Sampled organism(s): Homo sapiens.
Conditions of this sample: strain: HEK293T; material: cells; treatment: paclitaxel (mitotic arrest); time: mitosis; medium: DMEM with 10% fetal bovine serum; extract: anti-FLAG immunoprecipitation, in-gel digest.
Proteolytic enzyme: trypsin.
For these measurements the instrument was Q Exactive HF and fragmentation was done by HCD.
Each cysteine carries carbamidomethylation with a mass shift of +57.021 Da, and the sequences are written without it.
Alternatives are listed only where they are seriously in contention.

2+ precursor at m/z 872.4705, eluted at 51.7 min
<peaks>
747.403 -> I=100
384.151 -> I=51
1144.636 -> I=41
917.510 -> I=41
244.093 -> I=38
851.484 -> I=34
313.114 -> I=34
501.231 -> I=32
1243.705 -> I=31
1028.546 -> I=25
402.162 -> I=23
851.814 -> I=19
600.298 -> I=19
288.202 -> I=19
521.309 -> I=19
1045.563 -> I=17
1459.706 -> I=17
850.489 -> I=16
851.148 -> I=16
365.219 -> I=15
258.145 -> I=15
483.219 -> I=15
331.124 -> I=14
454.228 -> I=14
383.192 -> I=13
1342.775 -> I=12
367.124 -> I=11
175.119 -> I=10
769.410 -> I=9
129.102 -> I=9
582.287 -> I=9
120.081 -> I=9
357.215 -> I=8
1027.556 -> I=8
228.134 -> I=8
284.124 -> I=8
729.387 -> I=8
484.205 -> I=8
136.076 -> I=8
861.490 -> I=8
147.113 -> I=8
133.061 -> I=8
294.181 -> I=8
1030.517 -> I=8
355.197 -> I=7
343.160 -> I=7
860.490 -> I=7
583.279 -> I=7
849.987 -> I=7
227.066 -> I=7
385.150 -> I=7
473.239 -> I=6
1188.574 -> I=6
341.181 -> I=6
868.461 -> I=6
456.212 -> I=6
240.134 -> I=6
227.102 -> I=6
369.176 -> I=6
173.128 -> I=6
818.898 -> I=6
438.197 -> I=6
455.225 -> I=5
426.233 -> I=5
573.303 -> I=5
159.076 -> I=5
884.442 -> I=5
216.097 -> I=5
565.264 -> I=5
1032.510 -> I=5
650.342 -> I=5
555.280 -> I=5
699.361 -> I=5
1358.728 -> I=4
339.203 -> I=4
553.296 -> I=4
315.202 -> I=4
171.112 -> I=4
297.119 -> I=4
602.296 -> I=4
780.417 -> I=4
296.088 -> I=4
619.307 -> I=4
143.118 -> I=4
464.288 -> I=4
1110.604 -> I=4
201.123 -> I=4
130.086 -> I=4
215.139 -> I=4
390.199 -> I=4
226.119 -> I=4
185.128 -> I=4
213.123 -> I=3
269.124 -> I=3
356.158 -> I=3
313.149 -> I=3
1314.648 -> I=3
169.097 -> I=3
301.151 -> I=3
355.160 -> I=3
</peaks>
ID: DQSAVVVQGLPEGVAFK, 99%
Elemental formula: C78H126N20O25
Share of listed intensity explained: 66%
Cleavages seen: 14 of 16
Protein: General transcription factor II-I (GTF2I, P78347)
Protein positions: 144-160
Organism: Homo sapiens
Fragment matches:
F immonium 120.081
y1-H2O 129.102
y1-NH3 130.086
internal AV-CO 143.118
y1 147.113
internal SA 159.076
internal AV 171.112
a2 216.097
b2-NH3 227.066
internal PE 227.102
internal VQ 228.134
internal SAV-H2O 240.134
b2 244.093
internal SAV 258.145
internal PEG 284.124
y2 294.181
b3-H2O 313.114
b3 331.124
internal SAVV 357.215
y3 365.219
internal PEGV 383.192
b4-H2O 384.151
b4 402.162
internal PEGVA 454.228
y4 464.288
a5 473.239
b5-H2O 483.219
b5-NH3 484.205
b5 501.231
y5 521.309
b6-H2O 582.287
b6-NH3 583.279
b6 600.298
b7 699.361
y7-H2O 729.387
y7 747.403
y8 860.490
b9 884.442
y9 917.510
y10-H2O 1027.556
y10-NH3 1028.546
y10 1045.563
y11 1144.636
y12 1243.705
y13 1342.775